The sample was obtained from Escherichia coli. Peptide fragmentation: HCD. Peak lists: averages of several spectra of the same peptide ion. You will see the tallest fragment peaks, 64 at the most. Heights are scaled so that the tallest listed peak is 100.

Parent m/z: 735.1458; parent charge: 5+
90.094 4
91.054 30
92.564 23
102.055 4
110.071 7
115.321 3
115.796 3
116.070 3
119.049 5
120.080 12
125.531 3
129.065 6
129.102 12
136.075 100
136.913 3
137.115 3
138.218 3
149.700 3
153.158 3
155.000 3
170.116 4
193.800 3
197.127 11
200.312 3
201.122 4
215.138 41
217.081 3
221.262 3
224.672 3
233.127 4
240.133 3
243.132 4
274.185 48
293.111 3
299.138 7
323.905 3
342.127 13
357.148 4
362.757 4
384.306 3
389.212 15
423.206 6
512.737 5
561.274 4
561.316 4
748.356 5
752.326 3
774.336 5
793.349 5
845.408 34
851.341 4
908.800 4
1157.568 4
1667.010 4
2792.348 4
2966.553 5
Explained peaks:
274.185  y2 +VR
389.212  y3 +D
748.356  y6 +PFN(deam)
845.408  y7 +P
423.206  y7++
243.132  b2 +EI
102.055  a1
215.138  a2
293.111  internal YE
342.127  internal PDE
357.148  internal NNQ
110.071  immonium H
120.080  immonium F
136.075  immonium Y
ID: EIPDEVHVDPYLCTYYYEINNQKPPFN(deam)DVR
Confidence: weak, 60%
Lower-ranked matches: something else (weak, 40%)